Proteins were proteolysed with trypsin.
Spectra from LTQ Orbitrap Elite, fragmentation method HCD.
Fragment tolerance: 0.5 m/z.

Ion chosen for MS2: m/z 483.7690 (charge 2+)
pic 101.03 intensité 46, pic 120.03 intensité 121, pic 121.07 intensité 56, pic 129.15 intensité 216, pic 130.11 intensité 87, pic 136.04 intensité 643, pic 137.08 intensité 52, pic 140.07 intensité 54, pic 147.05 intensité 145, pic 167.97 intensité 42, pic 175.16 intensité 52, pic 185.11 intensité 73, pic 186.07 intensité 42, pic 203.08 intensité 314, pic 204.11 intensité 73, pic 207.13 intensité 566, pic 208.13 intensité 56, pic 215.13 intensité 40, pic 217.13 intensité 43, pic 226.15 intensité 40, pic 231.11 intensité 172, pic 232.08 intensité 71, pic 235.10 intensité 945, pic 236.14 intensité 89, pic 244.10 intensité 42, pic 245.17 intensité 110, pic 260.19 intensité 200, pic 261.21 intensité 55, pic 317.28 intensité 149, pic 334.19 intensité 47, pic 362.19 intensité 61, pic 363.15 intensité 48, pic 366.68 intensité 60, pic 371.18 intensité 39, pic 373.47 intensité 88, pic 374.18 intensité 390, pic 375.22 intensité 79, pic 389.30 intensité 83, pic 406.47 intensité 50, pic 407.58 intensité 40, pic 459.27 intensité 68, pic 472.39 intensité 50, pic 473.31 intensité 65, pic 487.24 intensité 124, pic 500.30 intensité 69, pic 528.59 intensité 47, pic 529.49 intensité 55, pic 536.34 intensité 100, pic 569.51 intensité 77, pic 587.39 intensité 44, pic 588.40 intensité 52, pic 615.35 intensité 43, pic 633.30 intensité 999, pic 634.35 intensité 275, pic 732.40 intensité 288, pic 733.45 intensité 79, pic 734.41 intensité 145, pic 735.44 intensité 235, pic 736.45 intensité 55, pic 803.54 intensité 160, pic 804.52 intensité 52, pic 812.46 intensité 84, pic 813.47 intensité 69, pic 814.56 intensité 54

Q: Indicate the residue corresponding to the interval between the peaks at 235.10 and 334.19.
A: The spacing of 99.09 matches valine (V), whose residue mass is 99.07.

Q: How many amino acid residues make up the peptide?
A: Residue count: 8.

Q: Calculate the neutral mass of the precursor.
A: It is 965.523 Da, since (m/z − 1.00728) × 2 gives that value.

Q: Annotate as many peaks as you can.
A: {"y1": 147.05, "y2": 260.19, "y3": 389.30, "y4": 536.34, "y5": 633.30, "y5²⁺": 317.28, "y6": 732.40, "y6²⁺": 366.68, "y7": 803.54, "b2": 235.10, "b3": 334.19, "y1-H2O": 129.15, "y3-H2O": 371.18, "y5-H2O": 615.35, "b2-H2O": 217.13, "a2": 207.13, "imm. F": 120.03, "y5 M+1": 634.35, "y6 M+1": 733.45, "y7 M+1": 804.52}

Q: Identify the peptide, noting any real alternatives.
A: YAVPFEIK (prob. 99%)